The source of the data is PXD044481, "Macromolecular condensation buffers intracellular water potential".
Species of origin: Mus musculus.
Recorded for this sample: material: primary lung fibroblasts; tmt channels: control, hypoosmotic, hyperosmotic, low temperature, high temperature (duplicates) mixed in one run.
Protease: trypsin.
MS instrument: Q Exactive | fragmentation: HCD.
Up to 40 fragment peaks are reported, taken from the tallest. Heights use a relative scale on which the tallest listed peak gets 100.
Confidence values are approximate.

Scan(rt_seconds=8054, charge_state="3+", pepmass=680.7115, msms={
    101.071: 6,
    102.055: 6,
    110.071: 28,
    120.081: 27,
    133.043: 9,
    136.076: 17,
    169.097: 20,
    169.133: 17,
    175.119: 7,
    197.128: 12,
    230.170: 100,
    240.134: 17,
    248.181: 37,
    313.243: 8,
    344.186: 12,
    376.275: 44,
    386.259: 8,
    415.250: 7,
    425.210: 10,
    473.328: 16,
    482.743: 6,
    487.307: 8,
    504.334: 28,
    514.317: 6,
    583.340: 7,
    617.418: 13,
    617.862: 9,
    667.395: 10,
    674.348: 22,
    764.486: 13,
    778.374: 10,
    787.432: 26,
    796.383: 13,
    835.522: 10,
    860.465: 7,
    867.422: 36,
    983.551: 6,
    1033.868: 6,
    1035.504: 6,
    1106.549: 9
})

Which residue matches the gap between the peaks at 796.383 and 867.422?
A difference of 71.039 is observed; it matches alanine (A), residue mass 71.037.

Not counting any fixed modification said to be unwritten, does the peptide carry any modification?
Yep: a TMT 6/10/11-plex tag on the N-terminus, carbamidomethylation on C4 and a TMT 6/10/11-plex tag on K15.

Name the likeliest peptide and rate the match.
{"(tmt)-YVGC(cam)SAPAAVAFLQK(tmt)": "90%"}

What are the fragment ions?
101.071 immonium Q
120.081 immonium F
133.043 immonium C(cam)
136.076 immonium Y
230.170 cleaved tag
240.134 int(APA)
376.275 y1
487.307 y2-NH3
504.334 y2
617.418 y3
764.486 y4
778.374 b5-H2O
796.383 b5
835.522 y5
867.422 b6
1035.504 b8
1106.549 b9

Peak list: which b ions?
b5, b6, b8 and b9.